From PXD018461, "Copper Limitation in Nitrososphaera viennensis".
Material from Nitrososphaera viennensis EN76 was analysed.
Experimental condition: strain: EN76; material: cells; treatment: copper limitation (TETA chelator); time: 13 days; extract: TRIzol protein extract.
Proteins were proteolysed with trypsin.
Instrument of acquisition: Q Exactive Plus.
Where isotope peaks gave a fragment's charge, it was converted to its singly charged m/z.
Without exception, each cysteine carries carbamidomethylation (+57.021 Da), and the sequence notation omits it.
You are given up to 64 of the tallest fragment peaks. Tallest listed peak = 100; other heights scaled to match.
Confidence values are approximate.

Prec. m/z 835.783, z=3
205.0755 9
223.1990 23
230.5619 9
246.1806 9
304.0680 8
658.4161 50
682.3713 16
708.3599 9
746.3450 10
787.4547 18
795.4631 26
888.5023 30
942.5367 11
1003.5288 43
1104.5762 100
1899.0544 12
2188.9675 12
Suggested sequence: IGDSPIVLFTASSITDTEVAELVK (0.90)
Modifications: none; Molecular formula: C112H185N25O39; Calculated monoisotopic mass: 2504.3262 Da; Matched intensity: 77%; Taxon: Nitrososphaera viennensis; Neutral mass: 2504.327 Da
Peak identities: 246.1806 (y2), 658.4161 (y6), 787.4547 (y7), 888.5023 (y8), 1003.5288 (y9), 1104.5762 (y10), 682.3713 (b7), 795.4631 (b8), 942.5367 (b9)